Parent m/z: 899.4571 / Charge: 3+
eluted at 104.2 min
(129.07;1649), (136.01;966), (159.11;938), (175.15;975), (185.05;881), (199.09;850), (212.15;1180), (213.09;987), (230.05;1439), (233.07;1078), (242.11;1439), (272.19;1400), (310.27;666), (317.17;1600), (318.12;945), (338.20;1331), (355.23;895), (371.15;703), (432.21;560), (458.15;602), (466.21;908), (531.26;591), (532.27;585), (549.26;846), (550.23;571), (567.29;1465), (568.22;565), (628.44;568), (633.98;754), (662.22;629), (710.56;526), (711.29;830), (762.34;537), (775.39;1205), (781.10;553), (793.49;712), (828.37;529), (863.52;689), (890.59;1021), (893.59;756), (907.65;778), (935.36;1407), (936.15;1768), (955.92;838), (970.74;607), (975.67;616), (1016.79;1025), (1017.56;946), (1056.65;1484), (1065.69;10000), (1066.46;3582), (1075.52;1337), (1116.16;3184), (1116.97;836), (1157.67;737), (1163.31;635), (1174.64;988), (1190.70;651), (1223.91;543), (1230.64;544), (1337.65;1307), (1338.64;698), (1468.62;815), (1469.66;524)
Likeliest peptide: [Gln->pyro-Glu]-QLIQTPYGSAWMYVYQRPVDGLK
Match confidence: 99%
Lower-ranked matches: nothing close
Precursor mass error: +1.0 ppm
Bond coverage: 15 of 22
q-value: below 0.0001
Order not shown by the fragments: Q1-I3, G8-S9, Y15-R17, G21-K23
Peak labels: 129.07 = y1-H2O+, 136.01 = Imm-Y, 159.11 = Imm-W, 242.11 = y2-H2O+, 310.27 = a3+, 317.17 = y3+, 338.20 = b3+, 432.21 = y4+, 466.21 = b4+, 531.26 = y5+, 549.26 = b5-H2O+, 567.29 = b5+, 568.22 = b5+ iso1, 628.44 = y6+, 762.34 = b13++, 828.37 = y13++, 863.52 = y14++, 935.36 = y16++, 1016.79 = y17++, 1056.65 = y18-H2O++, 1065.69 = y18++, 1075.52 = y9+, 1116.16 = y19++, 1157.67 = y10-NH3+, 1174.64 = y10+, 1190.70 = b20++, 1337.65 = y11+, 1338.64 = y11+ iso1, 1468.62 = y12+, 1469.66 = y12+ iso1

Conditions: The digestion used trypsin. Acquisition: HCD on Orbitrap Fusion. Low-resolution MS/MS; allow 0.5 m/z on fragment masses.